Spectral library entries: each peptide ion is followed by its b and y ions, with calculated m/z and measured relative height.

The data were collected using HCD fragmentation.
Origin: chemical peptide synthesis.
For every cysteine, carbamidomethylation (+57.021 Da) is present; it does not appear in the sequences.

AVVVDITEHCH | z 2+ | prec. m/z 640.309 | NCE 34
156.077 <31> (y1)
171.113 <93> (b2)
270.181 <100> (b3)
316.107 <34> (y2)
453.166 <39> (y3)
683.257 <44> (y5)
911.368 <75> (y7)
1010.436 <55> (y8)

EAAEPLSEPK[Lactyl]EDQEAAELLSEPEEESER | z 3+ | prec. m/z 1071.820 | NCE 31
175.119 <21> (y1)
201.087 <20> (b2)
272.124 <22> (b3)
391.194 <4> (y3)
401.167 <20> (b4)
438.191 <3> (y7²⁺)
498.219 <2> (b5)
520.236 <2> (y4)
602.770 <2> (y10²⁺)
611.304 <9> (b6)
627.298 <7> (b11²⁺)
649.279 <10> (y5)
684.812 <3> (b12²⁺)
698.336 <34> (b7)
813.362 <13> (b14²⁺)
827.378 <40> (b8)
848.881 <9> (b15²⁺)
875.374 <100> (y7)
884.400 <14> (b16²⁺)
948.921 <3> (b17²⁺)
1004.417 <25> (y8)
1005.463 <6> (b18²⁺)
1091.449 <49> (y9)
1124.547 <4> (b10)
1170.042 <3> (b21²⁺)
1204.533 <17> (y10)
1317.617 <1> (y11)
1407.146 <3> (y24²⁺)
1455.649 <7> (b26²⁺)
1496.675 <1> (b13)
1767.792 <1> (b16)
1960.862 <2> (y17)

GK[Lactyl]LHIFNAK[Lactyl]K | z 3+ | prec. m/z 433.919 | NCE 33
147.113 <51> (y1)
254.648 <14> (b4²⁺)
258.145 <51> (b2)
347.229 <89> (y2)
371.229 <26> (b3)
418.266 <55> (y3)
465.264 <68> (y7²⁺)
508.288 <94> (b4)
521.806 <16> (y8²⁺)
532.309 <66> (y4)
621.372 <25> (b5)
621.864 <4> (y9²⁺)
679.377 <100> (y5)
768.440 <7> (b6)
792.461 <83> (y6)
882.483 <3> (b7)
929.520 <4> (y7)

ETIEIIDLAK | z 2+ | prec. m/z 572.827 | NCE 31
147.113 <56> (y1)
218.150 <24> (y2)
231.098 <46> (b2)
331.234 <12> (y3)
446.261 <25> (y4)
457.781 <1> (y8²⁺)
473.224 <7> (b4)
559.345 <61> (y5)
672.429 <92> (y6)
801.472 <100> (y7)
914.556 <32> (y8)
1015.603 <2> (y9)

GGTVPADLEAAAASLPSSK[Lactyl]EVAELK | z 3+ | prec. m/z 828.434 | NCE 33
147.113 <18> (y1)
216.098 <21> (b3)
260.197 <11> (y2)
315.166 <12> (b4)
389.239 <4> (y3)
460.277 <8> (y4)
559.345 <6> (y5)
580.314 <28> (y10²⁺)
598.283 <5> (b7)
636.856 <3> (y11²⁺)
688.388 <6> (y6)
711.367 <3> (b8)
840.410 <2> (b9)
888.504 <5> (y7)
975.536 <10> (y8)
982.484 <6> (b11)
1053.521 <4> (b12)
1062.568 <10> (y9)
1159.620 <100> (y10)
1272.705 <5> (y11)
1359.737 <7> (y12)
1430.774 <6> (y13)
1501.811 <4> (y14)
1572.848 <3> (y15)
1643.885 <2> (y16)

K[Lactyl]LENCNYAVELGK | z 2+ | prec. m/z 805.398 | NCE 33
147.113 <21> (y1)
204.134 <100> (y2)
314.207 <69> (b2)
317.218 <74> (y3)
443.250 <58> (b3)
446.261 <94> (y4)
545.329 <48> (y5)
557.293 <14> (b4)
616.366 <51> (y6)
779.430 <29> (y7)
893.473 <26> (y8)

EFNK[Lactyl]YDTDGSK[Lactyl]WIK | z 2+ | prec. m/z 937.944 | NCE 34
147.113 <26> (y1)
260.197 <21> (y2)
277.118 <22> (b2)
391.161 <15> (b3)
446.276 <45> (y3)
591.277 <25> (b4)
646.392 <21> (y4)
733.424 <10> (y5)
754.341 <2> (b5)
790.446 <56> (y6)
905.473 <27> (y7)
1006.520 <49> (y8)
1121.547 <100> (y9)
1284.611 <88> (y10)
1484.727 <13> (y11)
1598.770 <6> (y12)

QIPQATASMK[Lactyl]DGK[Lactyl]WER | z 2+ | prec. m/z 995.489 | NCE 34
175.119 <57> (y1)
242.150 <16> (b2)
304.162 <11> (y2)
339.203 <7> (b3)
490.241 <17> (y3)
538.298 <4> (b5)
690.357 <14> (y4)
747.378 <100> (y5)
862.405 <38> (y6)
874.917 <24> (y14²⁺)
1062.521 <37> (y7)
1193.562 <33> (y8)
1243.599 <4> (b11)
1280.594 <84> (y9)
1351.631 <57> (y10)
1452.679 <58> (y11)
1523.716 <61> (y12)
1651.774 <9> (y13)
1748.827 <53> (y14)

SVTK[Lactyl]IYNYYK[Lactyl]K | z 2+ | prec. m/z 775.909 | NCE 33
147.113 <25> (y1)
187.108 <50> (b2)
288.155 <10> (b3)
347.229 <86> (y2)
488.271 <15> (b4)
510.292 <42> (y3)
521.266 <3> (b8²⁺)
673.356 <25> (y4)
787.398 <34> (y5)
950.462 <100> (y6)
1063.546 <64> (y7)
1263.662 <17> (y8)
1364.710 <24> (y9)

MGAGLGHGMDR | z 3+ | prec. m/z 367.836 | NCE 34
175.119 <100> (y1)
189.069 <13> (b2)
290.146 <5> (y2)
308.137 <39> (y5²⁺)
336.648 <18> (y6²⁺)
393.190 <4> (y7²⁺)
421.186 <10> (y3)
421.701 <8> (y8²⁺)
457.219 <4> (y9²⁺)
478.208 <97> (y4)
485.730 <1> (y10²⁺)
615.267 <25> (y5)
672.288 <75> (y6)
785.372 <5> (y7)
842.394 <15> (y8)